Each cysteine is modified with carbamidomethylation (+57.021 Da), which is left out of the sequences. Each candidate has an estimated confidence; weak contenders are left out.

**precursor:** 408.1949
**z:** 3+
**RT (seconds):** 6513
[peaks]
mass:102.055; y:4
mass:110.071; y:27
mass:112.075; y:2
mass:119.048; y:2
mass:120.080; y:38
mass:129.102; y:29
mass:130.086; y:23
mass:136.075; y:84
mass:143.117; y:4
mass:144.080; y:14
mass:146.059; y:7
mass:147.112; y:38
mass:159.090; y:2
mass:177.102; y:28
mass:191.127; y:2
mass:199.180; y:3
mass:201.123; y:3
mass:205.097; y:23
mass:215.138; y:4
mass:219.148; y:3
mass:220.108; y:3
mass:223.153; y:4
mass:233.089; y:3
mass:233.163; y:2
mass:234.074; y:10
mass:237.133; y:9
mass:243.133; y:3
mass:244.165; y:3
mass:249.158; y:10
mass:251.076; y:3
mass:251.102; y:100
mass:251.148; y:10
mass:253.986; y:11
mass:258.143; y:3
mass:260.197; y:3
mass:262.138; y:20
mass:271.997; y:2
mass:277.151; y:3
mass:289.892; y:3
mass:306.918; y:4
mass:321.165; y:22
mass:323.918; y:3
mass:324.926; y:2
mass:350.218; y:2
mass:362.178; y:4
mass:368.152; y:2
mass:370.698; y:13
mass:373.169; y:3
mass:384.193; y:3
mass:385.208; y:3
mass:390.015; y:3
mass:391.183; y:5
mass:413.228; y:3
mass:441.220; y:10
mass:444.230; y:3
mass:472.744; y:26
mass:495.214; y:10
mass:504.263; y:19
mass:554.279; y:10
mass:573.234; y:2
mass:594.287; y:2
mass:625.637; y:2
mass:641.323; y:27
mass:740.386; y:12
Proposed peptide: N[Deamidated]YGFVHIEDK
Reliability: 99%
Lower-ranked matches: nothing close
Chemical formula: C56H79N13O18
Calculated monoisotopic mass: 1221.5666 Da
Error: -3.0 ppm
Matched intensity: 82%
Bonds covered: 9 of 9
Explained peaks: y1 = 147.11; y2 = 262.14; y3 = 391.18; y4 = 504.26; y5 = 641.32; y5 2+ = 321.17; y6 = 740.39; y6 2+ = 370.70; y7 2+ = 444.23; y8 2+ = 472.74; y9 2+ = 554.28; y1-H2O = 129.10; y1-NH3 = 130.09; y3-H2O = 373.17; a2 = 251.10; int. GF-CO = 177.10; int. GF = 205.10; int. IE-CO = 215.14; int. HI-CO = 223.15; int. VH = 237.13; int. IE = 243.13; int. HI = 251.15; int. VHI = 350.22; int. GFVH = 441.22; int. HIED = 495.21; imm E = 102.06; imm H = 110.07; imm F = 120.08; imm Y = 136.08

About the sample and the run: The sample comes from Homo sapiens. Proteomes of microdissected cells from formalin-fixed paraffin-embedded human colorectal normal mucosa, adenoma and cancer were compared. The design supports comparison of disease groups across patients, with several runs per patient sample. The sample: material: colorectal tissue, microdissected cells (FFPE); clinical group: adenoma. The sample was digested using trypsin. Method used for fragmentation: HCD.